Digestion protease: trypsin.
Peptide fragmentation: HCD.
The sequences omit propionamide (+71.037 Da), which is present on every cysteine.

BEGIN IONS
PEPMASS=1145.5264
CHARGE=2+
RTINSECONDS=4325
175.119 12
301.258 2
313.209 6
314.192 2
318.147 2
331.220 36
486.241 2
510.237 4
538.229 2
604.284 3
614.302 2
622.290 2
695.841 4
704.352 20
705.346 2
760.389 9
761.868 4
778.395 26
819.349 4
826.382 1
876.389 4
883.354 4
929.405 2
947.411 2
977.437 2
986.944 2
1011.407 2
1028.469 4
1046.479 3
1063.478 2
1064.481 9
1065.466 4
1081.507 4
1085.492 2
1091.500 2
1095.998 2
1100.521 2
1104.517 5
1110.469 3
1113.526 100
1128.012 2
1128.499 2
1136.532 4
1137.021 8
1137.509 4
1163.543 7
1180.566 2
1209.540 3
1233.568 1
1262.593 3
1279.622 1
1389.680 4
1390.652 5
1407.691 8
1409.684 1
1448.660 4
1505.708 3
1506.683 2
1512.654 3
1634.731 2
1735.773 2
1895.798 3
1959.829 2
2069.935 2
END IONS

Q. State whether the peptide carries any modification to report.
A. Yep: oxidation on M3.

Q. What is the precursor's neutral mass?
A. Subtract 1.00728 from the m/z and multiply the result by 2: 2289.038 Da.

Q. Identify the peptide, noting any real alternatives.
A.
- GIM[+15.9949]GYTEDQVVSTDFQGDRR (confidence 99%)

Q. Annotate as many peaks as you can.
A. y1 175.119 | y2-H2O 313.209 | y2-NH3 314.192 | b3 318.147 | y2 331.220 | y4-NH3 486.241 | a5 510.237 | b5 538.229 | y5-NH3 614.302 | y12-NH3^2 695.841 | y12^2 704.352 | y6-H2O 760.389 | y13^2 761.868 | y6 778.395 | b8-CH4SO 819.349 | y14^2 826.382 | y7-NH3 876.389 | b8 883.354 | b9-CH4SO 947.411 | y8-NH3 977.437 | y17^2 986.944 | b9 1011.407 | b10-CH4SO 1046.479 | y9-H2O 1063.478 | y9-NH3 1064.481 | y9 1081.507 | b10 1110.469 | prec-CH4SO^2 1113.526 | prec-H2O^2 1136.532 | prec-NH3^2 1137.021 | y10-NH3 1163.543 | y10 1180.566 | b11 1209.540 | y11-NH3 1262.593 | y11 1279.622 | y12-H2O 1389.680 | y12-NH3 1390.652 | y12 1407.691 | b14-CH4SO 1448.660 | y13-NH3 1505.708 | b14 1512.654 | y14-NH3 1634.731 | y15-NH3 1735.773 | b18 1959.829

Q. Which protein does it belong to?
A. Glyceraldehyde-3-phosphate dehydrogenase (PANT1444_LOCUS10262, A0A7S0EMD8, Phaeocystis antarctica), residues 296 to 315 (other genes whose proteins hold it: 1).